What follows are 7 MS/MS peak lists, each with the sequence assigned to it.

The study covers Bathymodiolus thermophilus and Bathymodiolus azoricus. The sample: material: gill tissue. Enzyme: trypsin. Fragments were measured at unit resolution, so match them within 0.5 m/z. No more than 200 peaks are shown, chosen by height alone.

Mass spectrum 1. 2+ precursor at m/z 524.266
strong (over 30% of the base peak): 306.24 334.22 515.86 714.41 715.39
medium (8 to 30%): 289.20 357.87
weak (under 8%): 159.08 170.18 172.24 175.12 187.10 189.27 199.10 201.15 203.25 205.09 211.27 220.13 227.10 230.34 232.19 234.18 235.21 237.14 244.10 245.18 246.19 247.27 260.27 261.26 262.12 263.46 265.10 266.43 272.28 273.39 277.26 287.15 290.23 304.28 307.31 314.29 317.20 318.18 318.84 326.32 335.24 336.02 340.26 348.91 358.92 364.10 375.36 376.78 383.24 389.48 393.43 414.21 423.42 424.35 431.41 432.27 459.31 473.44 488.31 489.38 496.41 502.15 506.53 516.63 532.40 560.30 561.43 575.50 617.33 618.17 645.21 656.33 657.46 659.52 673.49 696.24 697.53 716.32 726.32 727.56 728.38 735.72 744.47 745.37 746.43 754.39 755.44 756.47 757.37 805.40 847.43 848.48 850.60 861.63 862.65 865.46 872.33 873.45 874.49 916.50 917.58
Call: WFPELAER
Probability correct: 99%
Modifications: none; Matched intensity: 68%; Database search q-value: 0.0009
What each peak is: 714.41 (y6), 306.24 (a2), 715.39 (y6 isotope), 334.22 (b2), 357.87 (y6++), 317.20 (b2-NH3)

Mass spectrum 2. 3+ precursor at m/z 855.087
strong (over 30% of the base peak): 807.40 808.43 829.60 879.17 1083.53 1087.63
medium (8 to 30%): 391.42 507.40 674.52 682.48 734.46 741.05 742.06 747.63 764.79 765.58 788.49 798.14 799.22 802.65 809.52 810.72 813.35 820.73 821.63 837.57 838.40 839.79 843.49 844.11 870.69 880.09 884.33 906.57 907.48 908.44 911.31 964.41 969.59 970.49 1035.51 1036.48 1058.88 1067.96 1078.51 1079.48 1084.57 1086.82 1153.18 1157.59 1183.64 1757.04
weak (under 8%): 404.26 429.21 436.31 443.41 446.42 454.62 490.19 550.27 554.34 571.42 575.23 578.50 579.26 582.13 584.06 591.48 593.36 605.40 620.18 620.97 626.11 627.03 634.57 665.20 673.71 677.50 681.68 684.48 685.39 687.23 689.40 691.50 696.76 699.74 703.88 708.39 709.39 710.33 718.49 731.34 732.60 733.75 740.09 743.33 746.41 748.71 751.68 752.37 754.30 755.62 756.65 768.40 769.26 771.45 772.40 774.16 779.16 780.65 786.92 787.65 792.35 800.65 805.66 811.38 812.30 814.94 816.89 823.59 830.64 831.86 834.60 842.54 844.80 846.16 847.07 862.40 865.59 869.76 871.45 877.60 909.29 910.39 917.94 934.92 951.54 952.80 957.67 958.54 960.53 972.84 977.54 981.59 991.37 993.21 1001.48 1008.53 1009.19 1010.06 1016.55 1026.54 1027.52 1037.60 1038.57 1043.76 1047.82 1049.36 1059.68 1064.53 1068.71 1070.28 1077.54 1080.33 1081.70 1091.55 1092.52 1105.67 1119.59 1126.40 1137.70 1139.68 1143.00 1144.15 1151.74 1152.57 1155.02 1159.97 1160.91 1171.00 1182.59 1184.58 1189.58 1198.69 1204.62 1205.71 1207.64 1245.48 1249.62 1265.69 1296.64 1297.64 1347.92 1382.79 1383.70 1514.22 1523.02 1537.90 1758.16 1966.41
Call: LFSVTGHVQNPSNFEVPMGMPFK
Probability correct: 99%
Modifications: none; Matched intensity: 32%; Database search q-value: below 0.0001
What each peak is: 807.40 (y7), 808.43 (y7 isotope), 829.60 (b15++), 879.17 (b16++), 1083.53 (b10), 741.05 (y13++), 764.79 (b14++), 391.42 (y3), 1035.51 (y9), 906.57 (y8), 969.59 (b9), 1084.57 (b10 isotope), 682.48 (b13-H2O++), 1086.82 (b20++), 907.48 (y8 isotope), 911.31 (y16++), 1757.04 (b16), 970.49 (b9 isotope), 798.14 (y14++), 1058.88 (y19++), 1182.59 (y10), 1296.64 (y11), 579.26 (y5), 605.40 (b6), 1297.64 (y11 isotope), 1758.16 (b16 isotope)

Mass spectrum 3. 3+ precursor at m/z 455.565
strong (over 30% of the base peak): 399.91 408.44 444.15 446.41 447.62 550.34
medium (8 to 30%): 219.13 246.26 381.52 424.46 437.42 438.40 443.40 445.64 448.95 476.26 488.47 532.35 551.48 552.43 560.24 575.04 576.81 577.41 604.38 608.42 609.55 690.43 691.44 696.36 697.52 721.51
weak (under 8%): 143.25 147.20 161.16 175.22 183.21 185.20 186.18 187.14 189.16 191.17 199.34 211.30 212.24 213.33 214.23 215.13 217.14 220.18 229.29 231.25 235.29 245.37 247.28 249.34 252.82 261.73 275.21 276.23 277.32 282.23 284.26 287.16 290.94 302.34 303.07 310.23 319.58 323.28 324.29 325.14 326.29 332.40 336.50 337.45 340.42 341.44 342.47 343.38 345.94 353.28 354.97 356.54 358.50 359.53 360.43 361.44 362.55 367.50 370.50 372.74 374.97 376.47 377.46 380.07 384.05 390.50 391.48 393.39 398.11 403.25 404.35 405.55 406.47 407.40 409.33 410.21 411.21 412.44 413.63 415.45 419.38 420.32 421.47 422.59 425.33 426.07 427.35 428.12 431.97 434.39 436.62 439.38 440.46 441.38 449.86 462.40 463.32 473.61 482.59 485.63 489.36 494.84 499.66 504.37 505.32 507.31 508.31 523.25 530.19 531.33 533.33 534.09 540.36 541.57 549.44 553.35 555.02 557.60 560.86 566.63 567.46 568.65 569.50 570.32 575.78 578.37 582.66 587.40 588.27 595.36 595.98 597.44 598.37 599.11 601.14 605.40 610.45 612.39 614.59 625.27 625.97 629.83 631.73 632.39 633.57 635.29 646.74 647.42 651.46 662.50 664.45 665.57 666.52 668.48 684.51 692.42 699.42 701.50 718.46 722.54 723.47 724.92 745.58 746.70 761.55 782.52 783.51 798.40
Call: EHLGLPNQDDVK
Probability correct: 99%
Modifications: none; Matched intensity: 20%; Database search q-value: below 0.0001
What each peak is: 408.44 (y7++), 445.64 (b8++), 437.42 (b4), 532.35 (b5-H2O), 381.52 (b7++), 246.26 (y2), 604.38 (y5), 560.24 (b10++), 219.13 (b4++), 476.26 (y4), 647.42 (b6), 605.40 (y5 isotope), 533.33 (b5-H2O isotope), 147.20 (y1)

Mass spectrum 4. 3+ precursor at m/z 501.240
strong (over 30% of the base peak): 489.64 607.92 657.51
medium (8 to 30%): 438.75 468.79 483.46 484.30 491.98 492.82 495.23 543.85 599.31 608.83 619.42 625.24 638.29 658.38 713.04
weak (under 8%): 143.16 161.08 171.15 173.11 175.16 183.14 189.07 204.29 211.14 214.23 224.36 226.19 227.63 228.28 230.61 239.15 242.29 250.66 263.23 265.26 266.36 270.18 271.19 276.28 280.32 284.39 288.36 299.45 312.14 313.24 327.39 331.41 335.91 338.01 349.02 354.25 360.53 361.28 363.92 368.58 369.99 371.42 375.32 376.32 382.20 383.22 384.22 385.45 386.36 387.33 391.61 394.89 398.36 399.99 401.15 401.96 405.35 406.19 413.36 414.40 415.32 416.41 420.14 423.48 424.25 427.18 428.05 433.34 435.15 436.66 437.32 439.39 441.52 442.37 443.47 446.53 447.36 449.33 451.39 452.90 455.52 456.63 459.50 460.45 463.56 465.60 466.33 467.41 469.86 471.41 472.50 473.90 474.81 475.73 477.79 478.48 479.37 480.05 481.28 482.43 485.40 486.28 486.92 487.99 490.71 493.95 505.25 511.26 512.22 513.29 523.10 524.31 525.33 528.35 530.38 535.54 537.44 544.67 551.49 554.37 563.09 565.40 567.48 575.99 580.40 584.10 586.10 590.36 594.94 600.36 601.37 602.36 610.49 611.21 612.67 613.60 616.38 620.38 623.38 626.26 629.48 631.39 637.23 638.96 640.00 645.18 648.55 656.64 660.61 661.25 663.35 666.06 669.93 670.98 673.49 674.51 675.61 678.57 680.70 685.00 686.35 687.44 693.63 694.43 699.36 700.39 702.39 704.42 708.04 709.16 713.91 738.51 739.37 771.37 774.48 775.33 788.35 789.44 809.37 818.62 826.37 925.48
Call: STVQNALNDM[Oxidation]QHK
Probability correct: 99%
Modifications: oxidation on M10; Matched intensity: 34%; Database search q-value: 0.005
What each peak is: 657.51 (y11++), 607.92 (y10++), 438.75 (y11+++), 543.85 (y9++), 495.23 (parent-H2O+++), 486.92 (y8++), 270.18 (b3-H2O), 451.39 (y7++), 189.07 (b2), 708.04 (y12++), 394.89 (y6++), 788.35 (y6), 789.44 (y6 isotope)

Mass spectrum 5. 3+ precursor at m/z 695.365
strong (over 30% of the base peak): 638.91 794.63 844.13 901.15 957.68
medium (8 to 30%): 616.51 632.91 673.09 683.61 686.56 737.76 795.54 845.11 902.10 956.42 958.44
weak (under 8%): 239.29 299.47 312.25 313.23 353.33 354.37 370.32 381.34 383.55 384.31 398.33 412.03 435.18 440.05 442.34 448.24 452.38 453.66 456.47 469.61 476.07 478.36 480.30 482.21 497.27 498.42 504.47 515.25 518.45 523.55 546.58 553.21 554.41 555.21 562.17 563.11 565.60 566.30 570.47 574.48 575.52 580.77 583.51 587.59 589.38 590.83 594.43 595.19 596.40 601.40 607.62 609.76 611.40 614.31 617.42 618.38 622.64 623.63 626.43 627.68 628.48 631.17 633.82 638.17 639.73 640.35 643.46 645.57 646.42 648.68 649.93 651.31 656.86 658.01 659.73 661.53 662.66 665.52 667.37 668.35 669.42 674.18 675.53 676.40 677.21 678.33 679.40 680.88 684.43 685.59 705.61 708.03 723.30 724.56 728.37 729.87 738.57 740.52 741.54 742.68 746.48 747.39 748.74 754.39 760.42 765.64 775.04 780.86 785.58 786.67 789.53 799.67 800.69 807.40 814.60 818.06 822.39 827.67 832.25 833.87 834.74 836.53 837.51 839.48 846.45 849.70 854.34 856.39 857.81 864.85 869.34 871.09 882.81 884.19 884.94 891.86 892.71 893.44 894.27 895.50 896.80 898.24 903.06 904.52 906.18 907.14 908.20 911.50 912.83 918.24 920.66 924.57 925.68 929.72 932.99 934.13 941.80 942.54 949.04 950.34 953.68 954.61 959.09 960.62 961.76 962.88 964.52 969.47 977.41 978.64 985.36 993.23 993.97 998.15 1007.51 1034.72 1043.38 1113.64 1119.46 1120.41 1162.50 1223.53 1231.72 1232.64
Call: VAINVNELPVDLMSFSAHK
Probability correct: 99%
Modifications: none; Matched intensity: 43%; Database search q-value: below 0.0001
What each peak is: 794.63 (y14++), 901.15 (y16++ or b17++), 638.91 (y17+++), 957.68 (y17++), 844.13 (y15++), 673.09 (y12++), 616.51 (y11++), 737.76 (y13++), 632.91 (y17-H2O+++), 497.27 (b5), 676.40 (y6), 1231.72 (y11), 1232.64 (y11 isotope), 398.33 (b4), 807.40 (y7), 498.42 (b5 isotope)

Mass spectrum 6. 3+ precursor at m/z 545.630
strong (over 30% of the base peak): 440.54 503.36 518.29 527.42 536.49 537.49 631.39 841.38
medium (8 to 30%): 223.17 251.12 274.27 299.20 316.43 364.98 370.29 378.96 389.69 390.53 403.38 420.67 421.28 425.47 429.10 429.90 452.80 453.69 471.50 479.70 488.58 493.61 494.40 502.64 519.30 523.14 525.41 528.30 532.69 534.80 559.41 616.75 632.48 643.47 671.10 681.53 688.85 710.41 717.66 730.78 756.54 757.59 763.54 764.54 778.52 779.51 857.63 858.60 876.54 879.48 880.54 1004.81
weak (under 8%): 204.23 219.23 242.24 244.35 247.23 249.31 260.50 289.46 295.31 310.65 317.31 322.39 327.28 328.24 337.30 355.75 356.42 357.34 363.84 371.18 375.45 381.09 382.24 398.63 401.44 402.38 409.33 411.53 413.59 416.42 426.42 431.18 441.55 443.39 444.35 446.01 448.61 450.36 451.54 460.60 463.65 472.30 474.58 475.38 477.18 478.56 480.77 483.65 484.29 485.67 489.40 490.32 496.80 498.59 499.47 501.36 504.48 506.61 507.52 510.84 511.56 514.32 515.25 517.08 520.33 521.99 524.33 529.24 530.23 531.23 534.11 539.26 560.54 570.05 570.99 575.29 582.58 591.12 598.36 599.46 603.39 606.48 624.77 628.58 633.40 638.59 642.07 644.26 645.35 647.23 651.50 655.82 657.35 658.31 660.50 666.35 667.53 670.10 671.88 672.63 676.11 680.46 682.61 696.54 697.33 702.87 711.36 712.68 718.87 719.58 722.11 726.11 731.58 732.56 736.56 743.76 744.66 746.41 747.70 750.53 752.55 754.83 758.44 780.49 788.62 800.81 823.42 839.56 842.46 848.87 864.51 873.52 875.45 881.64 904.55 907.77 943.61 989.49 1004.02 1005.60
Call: LKASNEITFLDEVR
Probability correct: 99%
Modifications: none; Matched intensity: 27%; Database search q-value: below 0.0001
What each peak is: 518.29 (y4), 631.39 (y5), 440.54 (y7++), 778.52 (y6), 879.48 (y7), 519.30 (y4 isotope), 632.48 (y5 isotope), 880.54 (y7 isotope), 756.54 (b7), 857.63 (b8), 403.38 (y3), 559.41 (b10++), 378.96 (b7++), 643.47 (b6), 316.43 (y5++), 274.27 (y2), 779.51 (y6 isotope), 681.53 (b12++), 757.59 (b7 isotope), 242.24 (b2)

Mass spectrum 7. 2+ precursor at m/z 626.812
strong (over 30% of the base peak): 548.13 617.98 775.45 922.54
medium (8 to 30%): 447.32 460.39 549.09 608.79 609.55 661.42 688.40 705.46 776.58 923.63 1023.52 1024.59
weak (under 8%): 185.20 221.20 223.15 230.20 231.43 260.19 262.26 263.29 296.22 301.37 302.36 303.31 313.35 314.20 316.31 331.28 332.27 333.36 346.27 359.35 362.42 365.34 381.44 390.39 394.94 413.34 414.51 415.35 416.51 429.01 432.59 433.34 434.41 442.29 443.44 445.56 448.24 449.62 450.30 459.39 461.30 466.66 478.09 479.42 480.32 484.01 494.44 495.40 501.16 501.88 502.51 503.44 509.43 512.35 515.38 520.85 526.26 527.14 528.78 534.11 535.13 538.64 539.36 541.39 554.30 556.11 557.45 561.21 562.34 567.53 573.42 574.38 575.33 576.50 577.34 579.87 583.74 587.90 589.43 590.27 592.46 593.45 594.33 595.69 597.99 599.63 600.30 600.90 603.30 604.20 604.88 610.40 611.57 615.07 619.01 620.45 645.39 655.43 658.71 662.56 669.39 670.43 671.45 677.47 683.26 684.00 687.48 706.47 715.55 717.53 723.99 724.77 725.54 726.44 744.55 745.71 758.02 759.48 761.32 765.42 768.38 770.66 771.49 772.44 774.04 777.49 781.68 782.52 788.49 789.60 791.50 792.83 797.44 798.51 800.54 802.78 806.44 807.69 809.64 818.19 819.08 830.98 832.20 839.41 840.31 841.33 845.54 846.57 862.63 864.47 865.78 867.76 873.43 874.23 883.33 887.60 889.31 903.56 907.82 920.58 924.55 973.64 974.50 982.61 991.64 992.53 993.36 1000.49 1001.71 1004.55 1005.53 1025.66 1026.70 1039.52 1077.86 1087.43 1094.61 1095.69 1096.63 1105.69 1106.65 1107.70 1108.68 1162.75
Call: TGATFNITGGADK
Probability correct: 99%
Modifications: none; Matched intensity: 56%; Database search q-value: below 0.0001
What each peak is: 617.98 (parent-H2O++), 548.13 (y11++), 922.54 (y9), 775.45 (y8), 1023.52 (y10), 447.32 (y5), 661.42 (y7), 923.63 (y9 isotope), 776.58 (y8 isotope), 1024.59 (y10 isotope), 460.39 (b5-H2O), 705.46 (b7), 688.40 (b7-NH3), 806.44 (b8), 575.33 (b6-NH3), 1094.61 (y11), 262.26 (y2), 574.38 (b6-H2O), 662.56 (y7 isotope), 230.20 (b3), 845.54 (b9-H2O), 1106.65 (b12), 448.24 (y5 isotope), 313.35 (b4-H2O), 991.64 (b11), 333.36 (y3), 706.47 (b7 isotope), 1107.70 (b12 isotope), 788.49 (b8-H2O), 390.39 (y4), 992.53 (b11 isotope), 512.35 (y10++), 687.48 (b7-H2O), 1095.69 (y11 isotope)